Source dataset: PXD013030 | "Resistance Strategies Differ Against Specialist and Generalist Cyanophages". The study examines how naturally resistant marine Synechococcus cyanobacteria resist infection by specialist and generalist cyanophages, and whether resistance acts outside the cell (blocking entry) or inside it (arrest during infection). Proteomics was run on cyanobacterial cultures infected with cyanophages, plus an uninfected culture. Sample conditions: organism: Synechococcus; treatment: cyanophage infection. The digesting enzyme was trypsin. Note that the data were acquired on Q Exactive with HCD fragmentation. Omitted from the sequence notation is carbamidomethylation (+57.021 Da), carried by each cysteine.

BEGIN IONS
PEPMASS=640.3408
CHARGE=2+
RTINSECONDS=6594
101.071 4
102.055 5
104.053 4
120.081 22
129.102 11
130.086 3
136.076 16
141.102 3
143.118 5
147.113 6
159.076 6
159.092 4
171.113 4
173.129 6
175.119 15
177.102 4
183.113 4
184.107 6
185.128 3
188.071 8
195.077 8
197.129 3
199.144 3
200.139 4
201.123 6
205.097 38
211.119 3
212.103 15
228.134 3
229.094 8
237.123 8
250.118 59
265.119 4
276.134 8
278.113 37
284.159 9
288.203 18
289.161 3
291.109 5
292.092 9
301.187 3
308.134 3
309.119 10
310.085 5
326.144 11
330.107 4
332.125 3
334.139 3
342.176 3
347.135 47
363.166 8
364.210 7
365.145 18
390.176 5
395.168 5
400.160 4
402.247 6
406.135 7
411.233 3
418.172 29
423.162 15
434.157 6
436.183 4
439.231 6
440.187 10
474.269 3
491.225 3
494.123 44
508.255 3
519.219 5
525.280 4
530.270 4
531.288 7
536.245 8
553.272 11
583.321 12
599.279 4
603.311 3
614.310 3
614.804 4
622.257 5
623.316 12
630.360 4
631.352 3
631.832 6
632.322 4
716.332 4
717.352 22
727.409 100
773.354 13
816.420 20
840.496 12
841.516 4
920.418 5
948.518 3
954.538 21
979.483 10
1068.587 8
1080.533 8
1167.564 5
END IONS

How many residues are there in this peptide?
The peptide is 11 residues long.

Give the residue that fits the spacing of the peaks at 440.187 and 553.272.
The residue matching the gap of 113.085 is leucine or isoleucine (L/I), residue mass 113.084.

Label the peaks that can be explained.
| m/z | ion |
|---|---|
| 175.119 | y1+ +R |
| 289.161 | y2+ +N |
| 402.247 | y3+ +L |
| 531.288 | y4+ +E |
| 630.360 | y5+ +V |
| 727.409 | y6+ +P |
| 364.210 | y6++ |
| 840.496 | y7+ +L |
| 954.538 | y8+ +N |
| 1068.587 | y9+ +N |
| 583.321 | y10++ +P |
| 212.103 | b2+ +NP |
| 326.144 | b3+ +N |
| 440.187 | b4+ +N |
| 553.272 | b5+ +L |
| 195.077 | b2-NH3+ |
| 308.134 | b3-H2O+ |
| 309.119 | b3-NH3+ |
| 423.162 | b4-NH3+ |
| 536.245 | b5-NH3+ |
| 632.322 | b6-H2O+ |
| 184.107 | a2+ |
| 525.280 | a5+ |
| 631.832 | precursor-NH3++ |
| 342.176 | internal-NNL |
| 439.231 | internal-PNNL |
| 102.055 | imm E |

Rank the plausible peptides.
NPNNLPVELNR [high, 99%]

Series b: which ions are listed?
b2, b3, b4 and b5.